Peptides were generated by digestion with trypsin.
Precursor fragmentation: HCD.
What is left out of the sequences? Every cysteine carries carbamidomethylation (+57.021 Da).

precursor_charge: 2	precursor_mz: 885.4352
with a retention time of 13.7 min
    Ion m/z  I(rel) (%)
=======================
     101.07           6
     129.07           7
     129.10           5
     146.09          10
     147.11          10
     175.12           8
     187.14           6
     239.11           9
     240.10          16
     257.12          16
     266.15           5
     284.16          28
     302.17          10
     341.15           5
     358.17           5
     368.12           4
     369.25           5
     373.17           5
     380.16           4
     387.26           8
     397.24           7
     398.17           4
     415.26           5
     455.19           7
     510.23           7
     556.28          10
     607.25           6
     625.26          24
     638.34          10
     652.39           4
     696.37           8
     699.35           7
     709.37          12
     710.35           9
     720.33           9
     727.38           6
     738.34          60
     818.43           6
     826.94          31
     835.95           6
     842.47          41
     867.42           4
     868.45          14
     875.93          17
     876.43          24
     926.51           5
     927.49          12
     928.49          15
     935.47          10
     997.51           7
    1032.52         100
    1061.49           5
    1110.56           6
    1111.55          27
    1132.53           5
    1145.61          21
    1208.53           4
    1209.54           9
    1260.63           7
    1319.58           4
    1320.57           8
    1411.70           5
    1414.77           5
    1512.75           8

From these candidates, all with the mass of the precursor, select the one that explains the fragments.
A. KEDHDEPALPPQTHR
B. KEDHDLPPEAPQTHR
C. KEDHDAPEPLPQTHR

B: KEDHDLPPEAPQTHR. b and y ions matched: 10 for A, 14 for B and 10 for C.

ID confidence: near certain, 99%
Marked peaks:
mz,ion
175.12,y1
638.34,y5
709.37,y6
935.47,y8
1032.52,y9
1145.61,y10
1260.63,y11
699.35,y12^2
373.17,b3
510.23,b4
625.26,b5
738.34,b6
1061.49,b9
1132.53,b10
607.25,b5-H2O
720.33,b6-H2O
710.35,a6
876.43,parent-H2O^2
239.11,int(TH)
368.12,int(DHD)
101.07,immonium Q